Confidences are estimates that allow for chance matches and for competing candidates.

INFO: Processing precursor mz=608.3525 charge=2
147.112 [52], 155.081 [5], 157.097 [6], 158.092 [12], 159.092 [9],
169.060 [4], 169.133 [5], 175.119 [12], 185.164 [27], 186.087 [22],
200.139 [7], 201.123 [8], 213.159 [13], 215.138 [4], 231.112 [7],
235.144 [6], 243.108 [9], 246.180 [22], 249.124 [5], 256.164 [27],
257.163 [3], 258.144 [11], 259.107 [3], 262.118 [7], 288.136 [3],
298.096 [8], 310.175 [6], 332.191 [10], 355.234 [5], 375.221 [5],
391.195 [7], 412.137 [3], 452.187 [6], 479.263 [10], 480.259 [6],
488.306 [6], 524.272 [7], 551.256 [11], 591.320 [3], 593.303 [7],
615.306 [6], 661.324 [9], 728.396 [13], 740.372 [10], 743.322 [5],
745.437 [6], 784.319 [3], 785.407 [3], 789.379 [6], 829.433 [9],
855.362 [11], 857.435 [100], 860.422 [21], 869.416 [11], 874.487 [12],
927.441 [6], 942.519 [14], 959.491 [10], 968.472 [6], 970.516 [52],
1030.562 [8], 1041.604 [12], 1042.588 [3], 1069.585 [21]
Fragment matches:
b7 857.435
y1 147.112
b8 970.516
y2 246.180
b9 1069.585
a8 942.519
b6 728.396
a7 829.433
y4 488.306
b5 615.306
Putative IDs:
* SERELLEIVK | very strong, 99%
Mods: none | Formula: C53H94N14O18 | Monoisotopic mass: 1214.6871 Da | Error: +2.8 ppm | Protein's organism: Homo sapiens | Order not shown by the fragments: S1-L5

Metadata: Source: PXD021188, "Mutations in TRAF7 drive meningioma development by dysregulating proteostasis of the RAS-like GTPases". The sample is from Homo sapiens. The sample: material: primary meningeal cells; extract: tryptic digest, total proteome. The peptides come from proteins digested with trypsin. The instrument was Q Exactive HF.